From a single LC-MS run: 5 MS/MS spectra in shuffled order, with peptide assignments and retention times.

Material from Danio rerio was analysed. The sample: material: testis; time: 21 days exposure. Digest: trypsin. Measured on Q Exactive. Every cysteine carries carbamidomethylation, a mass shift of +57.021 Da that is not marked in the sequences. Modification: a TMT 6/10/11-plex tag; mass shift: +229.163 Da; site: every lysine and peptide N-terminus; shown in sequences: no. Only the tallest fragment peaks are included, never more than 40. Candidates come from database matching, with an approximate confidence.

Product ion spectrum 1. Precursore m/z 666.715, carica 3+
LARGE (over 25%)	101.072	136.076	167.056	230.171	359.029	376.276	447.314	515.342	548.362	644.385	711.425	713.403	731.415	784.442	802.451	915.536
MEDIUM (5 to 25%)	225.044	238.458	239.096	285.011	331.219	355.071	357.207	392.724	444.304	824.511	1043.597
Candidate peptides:
  TLAESALQMLYTAK (secure)
Assignments: 376.276 (y1), 447.314 (y2), 548.362 (y3), 711.425 (y4), 824.511 (y5), 331.219 (b1), 444.304 (b2), 515.342 (b3), 644.385 (b4), 731.415 (b5), 802.451 (b6), 915.536 (b7), 1043.597 (b8), 713.403 (b5-H2O), 784.442 (b6-H2O), 101.072 (imm. Q), 136.076 (imm. Y), 230.171 (cleaved tag)
RT: 116.9 min

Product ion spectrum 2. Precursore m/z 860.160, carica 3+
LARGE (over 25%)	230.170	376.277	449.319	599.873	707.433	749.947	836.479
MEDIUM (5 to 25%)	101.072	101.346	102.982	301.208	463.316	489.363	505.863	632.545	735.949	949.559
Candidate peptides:
  AGKPIICATQMLESMIK (secure)
Assignments: 376.277 (y1), 489.363 (y2), 707.433 (y4), 836.479 (y5), 949.559 (y6), 301.208 (b1), 463.316 (b5++), 599.873 (b7++), 749.947 (b10++), 101.072 (imm. Q), 230.170 (cleaved tag)
RT: 119.5 min

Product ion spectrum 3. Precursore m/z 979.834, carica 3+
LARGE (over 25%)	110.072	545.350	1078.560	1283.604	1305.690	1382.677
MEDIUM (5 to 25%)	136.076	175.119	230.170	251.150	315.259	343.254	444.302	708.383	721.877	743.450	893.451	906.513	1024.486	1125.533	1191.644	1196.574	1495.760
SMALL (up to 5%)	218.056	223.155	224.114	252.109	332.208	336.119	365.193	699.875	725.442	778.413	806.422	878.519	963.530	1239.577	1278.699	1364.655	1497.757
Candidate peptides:
  LTTPTYGDLNHLVSATMSGVTTCLR (secure)
Assignments: 175.119 (y1), 806.422 (y7), 893.451 (y8), 1024.486 (y9), 1125.533 (y10), 1196.574 (y11), 1283.604 (y12), 1382.677 (y13), 1495.760 (y14), 343.254 (b1), 444.302 (b2), 545.350 (b3), 743.450 (b5), 906.513 (b6), 963.530 (b7), 1078.560 (b8), 1191.644 (b9), 1305.690 (b10), 721.877 (b11++), 778.413 (b12++), 1364.655 (y13-H2O), 725.442 (b5-H2O), 315.259 (a1), 878.519 (a6), 223.155 (internal HL-CO), 224.114 (internal NH-CO), 251.150 (internal HL), 252.109 (internal NH), 336.119 (internal YGD), 365.193 (internal LNH), 110.072 (imm. H), 136.076 (imm. Y), 230.170 (cleaved tag)
RT: 115.6 min

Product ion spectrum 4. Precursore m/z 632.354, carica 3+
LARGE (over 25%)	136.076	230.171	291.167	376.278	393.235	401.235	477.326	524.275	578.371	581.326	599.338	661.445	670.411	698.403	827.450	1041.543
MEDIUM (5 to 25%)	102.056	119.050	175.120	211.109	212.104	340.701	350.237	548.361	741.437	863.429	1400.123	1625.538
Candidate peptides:
  GNPTVEVDLYTTK (secure)
Assignments: 376.278 (y1), 477.326 (y2), 578.371 (y3), 741.437 (y4), 401.235 (b2), 599.338 (b4), 698.403 (b5), 827.450 (b6), 1041.543 (b8), 581.326 (b4-H2O), 670.411 (a5), 212.104 (internal NP), 102.056 (imm. E), 136.076 (imm. Y), 230.171 (cleaved tag)
RT: 40.5 min

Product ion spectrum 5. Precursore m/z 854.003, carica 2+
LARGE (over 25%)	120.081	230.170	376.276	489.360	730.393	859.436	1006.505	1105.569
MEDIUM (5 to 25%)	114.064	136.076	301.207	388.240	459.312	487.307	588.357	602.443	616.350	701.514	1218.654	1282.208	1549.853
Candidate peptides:
  ASVENEFVLLK (secure)
Assignments: 376.276 (y1), 489.360 (y2), 602.443 (y3), 701.514 (y4), 301.207 (b1), 388.240 (b2), 487.307 (b3), 616.350 (b4), 730.393 (b5), 859.436 (b6), 1006.505 (b7), 1105.569 (b8), 1218.654 (b9), 459.312 (a3), 588.357 (a4), 120.081 (imm. F), 230.170 (cleaved tag)
RT: 74.7 min